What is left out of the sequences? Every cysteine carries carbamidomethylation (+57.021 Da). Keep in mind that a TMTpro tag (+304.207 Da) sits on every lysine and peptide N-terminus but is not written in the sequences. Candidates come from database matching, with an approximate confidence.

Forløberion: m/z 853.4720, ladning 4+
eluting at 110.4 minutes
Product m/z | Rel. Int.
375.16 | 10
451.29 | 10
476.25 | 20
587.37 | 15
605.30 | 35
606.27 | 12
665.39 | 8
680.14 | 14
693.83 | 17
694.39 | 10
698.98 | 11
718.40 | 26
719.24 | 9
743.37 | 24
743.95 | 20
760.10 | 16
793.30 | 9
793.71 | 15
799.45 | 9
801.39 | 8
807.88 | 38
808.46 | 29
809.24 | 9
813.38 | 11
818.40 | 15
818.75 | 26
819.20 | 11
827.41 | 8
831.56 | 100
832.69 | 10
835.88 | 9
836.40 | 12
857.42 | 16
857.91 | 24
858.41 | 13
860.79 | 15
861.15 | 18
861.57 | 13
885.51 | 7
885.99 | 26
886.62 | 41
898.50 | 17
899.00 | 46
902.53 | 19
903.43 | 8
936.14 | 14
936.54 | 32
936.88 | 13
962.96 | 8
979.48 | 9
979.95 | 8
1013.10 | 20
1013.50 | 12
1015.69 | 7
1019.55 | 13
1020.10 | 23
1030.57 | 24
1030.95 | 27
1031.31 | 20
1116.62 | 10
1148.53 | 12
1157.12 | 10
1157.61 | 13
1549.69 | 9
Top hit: TAEVRPDDVVVEVGPGLGSLTLALLETAER [0.99]
Calculated monoisotopic mass: 3409.8629 Da
Explained intensity: 43%
Backbone bonds with an ion: 16 of 29
Source protein: Ribosomal RNA small subunit methyltransferase A (rsmA, A0A291Q9X8)
Protein's organism: Streptomyces formicae
Fragment assignments:
375.16,y3
476.25,y4
605.30,y5
693.83,b10^2
718.40,y6
719.24,y6 M+1
743.37,b11^2
807.88,b12^2
831.56,y7
832.69,y7 M+1
857.42,b13^2
885.51,y8-17
885.99,b14^2
899.00,y18^2
902.53,y8
903.43,y8 M+1
936.14,y27^3
962.96,b16^2
1013.10,y20^2
1015.69,y9
1019.55,b17^2
1116.62,y10

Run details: Sample species: Streptomyces formicae. Recorded for this sample: material: whole-cell biomass; medium: SFM agar; time: 5 days growth. Protein digestion was performed with trypsin. Fragmentation was carried out by CID, with Orbitrap Eclipse as the instrument. MS2 resolution: low (0.5 m/z tolerance).